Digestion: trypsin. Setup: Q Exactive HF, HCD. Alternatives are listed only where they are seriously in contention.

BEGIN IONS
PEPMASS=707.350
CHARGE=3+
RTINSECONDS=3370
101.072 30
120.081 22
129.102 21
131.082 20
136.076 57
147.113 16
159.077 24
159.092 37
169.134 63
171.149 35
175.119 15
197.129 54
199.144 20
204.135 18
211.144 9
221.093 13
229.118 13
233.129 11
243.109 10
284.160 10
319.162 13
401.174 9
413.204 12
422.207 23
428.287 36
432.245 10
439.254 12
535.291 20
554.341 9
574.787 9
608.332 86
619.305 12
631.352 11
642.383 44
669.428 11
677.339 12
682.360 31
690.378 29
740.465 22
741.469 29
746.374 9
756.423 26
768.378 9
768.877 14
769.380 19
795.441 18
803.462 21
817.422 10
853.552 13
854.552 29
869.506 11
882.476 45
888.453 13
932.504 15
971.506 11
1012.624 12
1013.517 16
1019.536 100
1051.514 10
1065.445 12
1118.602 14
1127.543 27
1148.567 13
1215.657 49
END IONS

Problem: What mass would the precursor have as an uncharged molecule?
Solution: (m/z − 1.00728) × 3 = 2119.028 Da.

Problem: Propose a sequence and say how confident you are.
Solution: {"YGTDEQKNEWLNPLLDGK": "very high, 99%"}

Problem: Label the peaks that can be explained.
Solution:
101.072  Q immonium
129.102  y1-H2O
136.076  Y immonium
147.113  y1
159.092  W immonium
204.135  y2
221.093  b2
319.162  y3
432.245  y4
642.383  y6
756.423  y7
869.506  y8
1065.445  b9
Looks chimeric with: GDLDSAIALQPALK (2+, m/z 706.40): y4 428.287, y6 669.428, y7 740.465, y8 853.552